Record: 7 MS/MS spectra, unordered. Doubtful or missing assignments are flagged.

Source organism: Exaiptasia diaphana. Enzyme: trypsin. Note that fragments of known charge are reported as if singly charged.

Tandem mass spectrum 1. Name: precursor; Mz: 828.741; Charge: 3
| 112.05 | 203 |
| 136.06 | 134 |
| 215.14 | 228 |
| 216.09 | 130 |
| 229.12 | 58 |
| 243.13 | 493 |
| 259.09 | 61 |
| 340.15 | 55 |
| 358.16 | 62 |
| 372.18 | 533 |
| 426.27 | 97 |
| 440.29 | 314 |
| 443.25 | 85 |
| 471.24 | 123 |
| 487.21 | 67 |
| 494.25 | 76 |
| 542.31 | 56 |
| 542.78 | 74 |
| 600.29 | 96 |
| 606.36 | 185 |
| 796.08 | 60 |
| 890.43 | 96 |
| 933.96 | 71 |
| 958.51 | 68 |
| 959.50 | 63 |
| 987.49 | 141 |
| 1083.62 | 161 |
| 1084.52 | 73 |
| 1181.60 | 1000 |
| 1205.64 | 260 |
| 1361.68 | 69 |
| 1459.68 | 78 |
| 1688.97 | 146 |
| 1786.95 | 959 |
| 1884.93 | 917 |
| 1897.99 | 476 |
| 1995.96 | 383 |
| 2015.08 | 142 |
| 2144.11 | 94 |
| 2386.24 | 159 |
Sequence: LEEVEPVKT[Phospho]PTPPPPSVS[Phospho]PPVK [0.55]; alternatively LEEVEPVKTPT[Phospho]PPPPSVS[Phospho]PPVK [0.25]; alternatively LEEVEPVKT[Phospho]PTPPPPS[Phospho]VSPPVK [0.05]
Positional isomers that this scan does not fully resolve.
Protein match: Eukaryotic translation initiation factor 4 gamma 2 (A0A913Y3F8); Position in protein: 278-299
What each peak is (top candidate):
215.14 → a2+
229.12 → EV internal
243.13 → b2+
259.09 → EE internal
340.15 → EEV-H2O internal
358.16 → EEV internal
372.18 → b3+
440.29 → y4+
443.25 → a4+
471.24 → b4+
487.21 → EEVE internal
494.25 → y9++
542.31 → y11-H3PO4++
542.78 → y10++
600.29 → b5+
796.08 → p-H3PO4+++
890.43 → y8+
933.96 → y17-H2O++
958.51 → y18-H3PO4++
987.49 → y9+
1083.62 → y11-H3PO4+
1181.60 → y11+
1205.64 → b11-H3PO4+
1361.68 → y13-H2O+
1786.95 → y17-H3PO4+
1884.93 → y17+
1995.96 → y18-H2O+
2144.11 → y20-H3PO4+

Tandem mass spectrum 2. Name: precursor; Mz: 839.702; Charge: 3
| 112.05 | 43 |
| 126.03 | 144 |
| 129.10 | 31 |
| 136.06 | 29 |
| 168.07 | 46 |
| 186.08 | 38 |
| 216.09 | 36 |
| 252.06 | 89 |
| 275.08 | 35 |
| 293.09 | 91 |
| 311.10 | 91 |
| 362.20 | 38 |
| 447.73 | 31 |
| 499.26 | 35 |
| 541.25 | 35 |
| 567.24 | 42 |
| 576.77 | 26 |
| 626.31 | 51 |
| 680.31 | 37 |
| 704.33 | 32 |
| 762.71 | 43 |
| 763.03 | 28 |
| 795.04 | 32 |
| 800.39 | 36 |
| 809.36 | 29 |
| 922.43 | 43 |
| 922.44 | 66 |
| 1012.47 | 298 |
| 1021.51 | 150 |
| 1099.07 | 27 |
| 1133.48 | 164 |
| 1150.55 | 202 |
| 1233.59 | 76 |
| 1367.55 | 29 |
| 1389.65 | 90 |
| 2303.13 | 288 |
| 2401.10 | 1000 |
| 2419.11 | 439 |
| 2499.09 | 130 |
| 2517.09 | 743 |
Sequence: KRS[Phospho]IDEIVETSS[Phospho]PDATEHSQK [0.98]
Explained intensity: 38%; Protein match: Protein kinase domain-containing protein (A0A913WWU9); Position in protein: 11-31; Order not fixed by the main ion series: K1-D5, S11-S12, P13-D14, A15-E17, S19-K21
What each peak is:
129.10 → y1-H2O+
362.20 → y3+
499.26 → y4+
541.25 → y10-H3PO4++
626.31 → b10++
680.31 → b5+
704.33 → b12-H3PO4++
800.39 → y7+
809.36 → b6+
922.44 → b7+
1012.47 → y9+
1021.51 → b8+
1150.55 → b9+
1233.59 → b10-H2O+
1367.55 → y12+
2517.09 → p+

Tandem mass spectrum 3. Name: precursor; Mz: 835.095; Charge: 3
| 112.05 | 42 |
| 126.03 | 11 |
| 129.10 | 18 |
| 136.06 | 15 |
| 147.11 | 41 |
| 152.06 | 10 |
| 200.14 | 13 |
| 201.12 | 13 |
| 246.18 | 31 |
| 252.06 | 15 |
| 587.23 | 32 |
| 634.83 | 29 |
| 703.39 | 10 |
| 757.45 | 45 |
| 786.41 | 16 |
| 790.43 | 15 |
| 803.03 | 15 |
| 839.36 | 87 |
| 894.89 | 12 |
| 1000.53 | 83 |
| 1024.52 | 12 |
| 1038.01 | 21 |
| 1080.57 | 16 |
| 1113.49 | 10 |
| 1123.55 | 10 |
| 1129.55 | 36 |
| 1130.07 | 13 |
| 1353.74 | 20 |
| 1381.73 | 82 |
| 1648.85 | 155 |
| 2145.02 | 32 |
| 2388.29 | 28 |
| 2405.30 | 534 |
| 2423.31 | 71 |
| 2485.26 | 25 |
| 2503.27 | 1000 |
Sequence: GRRPFSAVEPGNIPTS[Phospho]PTEAIVK [0.85]
Explained intensity: 62%; Protein match: Uncharacterized protein (A0A913XAP0); Position in protein: 1041-1063; Order not fixed by the main ion series: G1-E9, P10-N12, P14-T15, P17-A20
What each peak is:
129.10 → y1-H2O+
147.11 → y1+
246.18 → y2+
634.83 → b12++
703.39 → y14-H3PO4++
757.45 → y7+
790.43 → b15++
1000.53 → b9+
1080.57 → b10-NH3+
1129.55 → b21++
1353.74 → a13+
1381.73 → b13+
1648.85 → b16-H3PO4+
2145.02 → b20+
2503.27 → p+

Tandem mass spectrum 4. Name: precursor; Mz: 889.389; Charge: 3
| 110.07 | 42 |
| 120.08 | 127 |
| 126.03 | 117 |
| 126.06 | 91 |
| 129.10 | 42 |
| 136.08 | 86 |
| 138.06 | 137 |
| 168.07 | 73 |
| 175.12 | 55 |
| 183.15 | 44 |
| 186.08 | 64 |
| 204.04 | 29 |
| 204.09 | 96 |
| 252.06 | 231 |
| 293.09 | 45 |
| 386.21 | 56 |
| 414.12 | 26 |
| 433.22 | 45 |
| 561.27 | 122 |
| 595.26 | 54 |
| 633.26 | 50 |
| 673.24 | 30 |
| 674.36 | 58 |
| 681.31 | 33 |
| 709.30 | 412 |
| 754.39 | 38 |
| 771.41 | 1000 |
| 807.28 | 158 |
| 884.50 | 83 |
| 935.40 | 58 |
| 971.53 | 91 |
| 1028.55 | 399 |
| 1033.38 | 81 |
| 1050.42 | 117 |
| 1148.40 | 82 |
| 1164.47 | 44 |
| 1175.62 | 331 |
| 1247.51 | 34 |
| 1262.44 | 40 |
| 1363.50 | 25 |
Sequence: [Gln->pyro-Glu]-QGS[Phospho]RNSNPEDNTQFGSLPLQNSGR [0.60]; alternatively [Gln->pyro-Glu]-QGSRNS[Phospho]NPEDNTQFGSLPLQNSGR [0.40]
Positional isomers that this scan does not fully resolve.
Protein match: Uncharacterized protein (A0A913WTR5); Position in protein: 175-198
What each peak is (top candidate):
120.08 → immonium F
175.12 → y1+
386.21 → y7++
433.22 → y4+
561.27 → y5+
595.26 → b6-H3PO4+
633.26 → b12-H3PO4++
673.24 → b12-H2O++
674.36 → y6+
709.30 → b7-H3PO4+
754.39 → y7-NH3+
771.41 → y7+
807.28 → b7+
884.50 → y8+
935.40 → b9-H3PO4+
971.53 → y9+
1028.55 → y10+
1033.38 → b9+
1050.42 → b10-H3PO4+
1148.40 → b10+
1164.47 → b11-H3PO4+
1175.62 → y11+
1262.44 → b11+
1363.50 → b12+

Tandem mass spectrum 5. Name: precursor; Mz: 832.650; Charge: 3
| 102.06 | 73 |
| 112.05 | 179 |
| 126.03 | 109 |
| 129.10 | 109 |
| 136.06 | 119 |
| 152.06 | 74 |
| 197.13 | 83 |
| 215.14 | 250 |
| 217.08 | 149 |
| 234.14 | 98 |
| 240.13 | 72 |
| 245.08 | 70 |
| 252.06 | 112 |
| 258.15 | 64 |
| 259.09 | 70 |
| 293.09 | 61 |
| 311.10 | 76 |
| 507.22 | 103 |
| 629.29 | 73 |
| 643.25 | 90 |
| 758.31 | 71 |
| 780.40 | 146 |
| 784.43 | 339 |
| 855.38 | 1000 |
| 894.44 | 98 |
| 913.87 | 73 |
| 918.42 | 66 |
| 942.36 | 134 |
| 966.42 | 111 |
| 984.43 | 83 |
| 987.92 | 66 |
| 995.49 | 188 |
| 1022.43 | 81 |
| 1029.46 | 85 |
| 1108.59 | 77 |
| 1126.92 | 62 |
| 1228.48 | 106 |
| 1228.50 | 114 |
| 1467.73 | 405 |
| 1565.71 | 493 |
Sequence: KES[Phospho]FSVS[Phospho]DVEDEEPEHEESK [0.70]; alternatively KESFS[Phospho]VS[Phospho]DVEDEEPEHEESK [0.20]; alternatively KES[Phospho]FS[Phospho]VSDVEDEEPEHEESK [0.10]
Positional isomers that this scan does not fully resolve.
Protein match: Sodium/calcium exchanger membrane region domain-containing protein (A0A913XSM6); Position in protein: 351-370
What each peak is (top candidate):
102.06 → immonium E
129.10 → y1-H2O+
234.14 → y2+
240.13 → b2-H2O+
258.15 → b2+
629.29 → y5+
643.25 → b11-H3PO4++
758.31 → b6+
855.38 → y7+
913.87 → y16-H3PO4++
942.36 → b8-H3PO4+
966.42 → y8-H2O+
984.43 → y8+
1228.50 → y10+

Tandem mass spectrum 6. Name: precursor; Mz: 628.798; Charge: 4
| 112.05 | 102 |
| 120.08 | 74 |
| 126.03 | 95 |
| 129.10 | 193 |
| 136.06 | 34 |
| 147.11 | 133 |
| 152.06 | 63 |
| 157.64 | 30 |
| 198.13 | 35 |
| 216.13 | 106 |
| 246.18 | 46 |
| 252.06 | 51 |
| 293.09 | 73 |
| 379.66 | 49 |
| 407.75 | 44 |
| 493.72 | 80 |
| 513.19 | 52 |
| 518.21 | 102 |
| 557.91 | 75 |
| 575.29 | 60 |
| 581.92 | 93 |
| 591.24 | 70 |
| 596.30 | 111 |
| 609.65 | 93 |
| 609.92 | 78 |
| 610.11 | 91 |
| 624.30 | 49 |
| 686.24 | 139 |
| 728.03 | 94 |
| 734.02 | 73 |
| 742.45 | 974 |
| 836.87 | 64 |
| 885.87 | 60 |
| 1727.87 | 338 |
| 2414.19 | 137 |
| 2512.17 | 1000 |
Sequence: SKS[Phospho]TSDVGDSQKHDFAPNLTAVK [0.40]; alternatively SKST[Phospho]SDVGDSQKHDFAPNLTAVK [0.20]; alternatively SKSTS[Phospho]DVGDSQKHDFAPNLTAVK [0.20]
Positional isomers that this scan does not fully resolve.
Protein match: Programmed cell death protein 4 (A0A913XIZ9); Position in protein: 16-38
What each peak is (top candidate):
120.08 → immonium F
129.10 → y1-H2O+
147.11 → y1+
198.13 → b2-H2O+
216.13 → b2+
246.18 → y2+
518.21 → b14+++
609.65 → y17+++
686.24 → b6+
742.45 → y7+
885.87 → b16++
1727.87 → y16+
2512.17 → p+

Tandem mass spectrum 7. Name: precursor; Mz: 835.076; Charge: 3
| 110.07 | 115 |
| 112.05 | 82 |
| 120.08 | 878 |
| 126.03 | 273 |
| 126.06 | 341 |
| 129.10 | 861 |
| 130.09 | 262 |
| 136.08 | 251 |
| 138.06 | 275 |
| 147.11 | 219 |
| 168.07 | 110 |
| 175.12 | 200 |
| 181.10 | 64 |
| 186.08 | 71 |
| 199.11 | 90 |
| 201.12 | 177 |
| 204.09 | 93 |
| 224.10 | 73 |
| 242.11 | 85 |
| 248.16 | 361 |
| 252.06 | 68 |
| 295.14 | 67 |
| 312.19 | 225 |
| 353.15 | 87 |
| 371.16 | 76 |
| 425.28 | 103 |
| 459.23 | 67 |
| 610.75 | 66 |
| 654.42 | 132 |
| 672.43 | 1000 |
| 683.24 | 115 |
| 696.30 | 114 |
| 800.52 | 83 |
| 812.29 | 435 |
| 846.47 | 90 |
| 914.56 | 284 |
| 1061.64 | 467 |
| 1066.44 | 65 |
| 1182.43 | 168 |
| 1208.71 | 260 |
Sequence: KSS[Phospho]GQDEPGSELFFNKPTLLTK [0.60]; alternatively KS[Phospho]SGQDEPGSELFFNKPTLLTK [0.30]
Positional isomers that this scan does not fully resolve.
What each peak is (top candidate):
120.08 → immonium F
129.10 → y1-H2O+
130.09 → y1-NH3+
147.11 → y1+
199.11 → b2-NH3+
224.10 → PGS-H2O internal
242.11 → PGS internal
248.16 → y2+
295.14 → FF internal
312.19 → PTL internal
371.16 → EPGS internal
425.28 → PTLL internal
654.42 → y6-H2O+
672.43 → y6+
683.24 → b6+
800.52 → y7+
812.29 → b7+
846.47 → y15++
914.56 → y8+
1061.64 → y9+
1182.43 → b11+
1208.71 → y10+